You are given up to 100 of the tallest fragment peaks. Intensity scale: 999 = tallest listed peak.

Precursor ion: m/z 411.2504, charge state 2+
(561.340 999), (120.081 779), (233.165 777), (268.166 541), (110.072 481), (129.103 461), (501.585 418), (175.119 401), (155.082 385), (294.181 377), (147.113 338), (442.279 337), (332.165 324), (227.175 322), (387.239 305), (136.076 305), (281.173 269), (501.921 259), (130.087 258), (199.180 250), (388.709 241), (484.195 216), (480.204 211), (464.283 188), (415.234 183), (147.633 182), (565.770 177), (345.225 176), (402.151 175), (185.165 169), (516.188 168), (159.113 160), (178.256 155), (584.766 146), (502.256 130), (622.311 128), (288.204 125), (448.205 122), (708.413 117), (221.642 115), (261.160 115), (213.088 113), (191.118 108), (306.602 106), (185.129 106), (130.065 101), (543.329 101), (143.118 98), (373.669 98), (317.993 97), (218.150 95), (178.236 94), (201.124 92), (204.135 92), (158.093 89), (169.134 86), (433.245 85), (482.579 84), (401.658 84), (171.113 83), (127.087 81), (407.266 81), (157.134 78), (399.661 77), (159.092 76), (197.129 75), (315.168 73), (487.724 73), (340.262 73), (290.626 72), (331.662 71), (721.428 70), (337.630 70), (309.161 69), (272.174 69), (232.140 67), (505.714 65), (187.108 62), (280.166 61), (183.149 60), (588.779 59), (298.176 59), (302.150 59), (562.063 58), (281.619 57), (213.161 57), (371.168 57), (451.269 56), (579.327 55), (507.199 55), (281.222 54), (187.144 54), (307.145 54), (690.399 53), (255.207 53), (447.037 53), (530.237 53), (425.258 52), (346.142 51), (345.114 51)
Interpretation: IFPGLFK
Confidence in the match: very high, 99%
Chemical formula: C43H64N8O8
Monoisotopic mass: 820.4847 Da
Intensity explained: 36%
Measured neutral mass: 820.486 Da
Residues whose order the peaks leave open: none
Peak assignments: 147.113 y1, 294.181 y2, 407.266 y3, 464.283 y4, 561.340 y5, 281.173 y5^2, 708.413 y6, 261.160 b2, 415.234 b4, 129.103 y1-H2O, 130.087 y1-NH3, 233.165 a2, 387.239 a4, 268.166 internal PGL, 302.150 internal FPG, 120.081 imm. F

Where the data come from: Species of origin: Moorella thermoacetica ATCC 39073. Sample details: strain: ATCC 39073. Protease: trypsin. The measurements used Orbitrap Fusion Lumos as the mass spectrometer and HCD for fragmentation.